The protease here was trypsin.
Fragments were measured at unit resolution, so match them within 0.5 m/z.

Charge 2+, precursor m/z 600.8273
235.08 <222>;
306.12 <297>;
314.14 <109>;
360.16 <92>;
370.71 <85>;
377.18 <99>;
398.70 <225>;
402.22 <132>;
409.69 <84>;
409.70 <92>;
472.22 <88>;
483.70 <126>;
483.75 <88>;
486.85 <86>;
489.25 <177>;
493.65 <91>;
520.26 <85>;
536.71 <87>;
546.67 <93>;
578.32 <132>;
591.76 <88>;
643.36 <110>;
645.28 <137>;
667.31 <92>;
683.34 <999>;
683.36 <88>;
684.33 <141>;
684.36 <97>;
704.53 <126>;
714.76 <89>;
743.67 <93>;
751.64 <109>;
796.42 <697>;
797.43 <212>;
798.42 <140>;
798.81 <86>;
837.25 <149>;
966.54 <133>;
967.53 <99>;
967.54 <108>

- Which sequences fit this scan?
  YAAVIGHSVGAR
Confidence: 99%

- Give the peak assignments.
  235.08 = b2, 306.12 = b3, 377.18 = a4, 398.70 = y8^2, 402.22 = y4, 472.22 = y5-NH3, 483.75 = y10^2, 489.25 = y5, 591.76 = parent-H2O^2, 683.34 = y7, 796.42 = y8, 797.43 = y8 iso1, 966.54 = y10, 967.53 = y10 iso1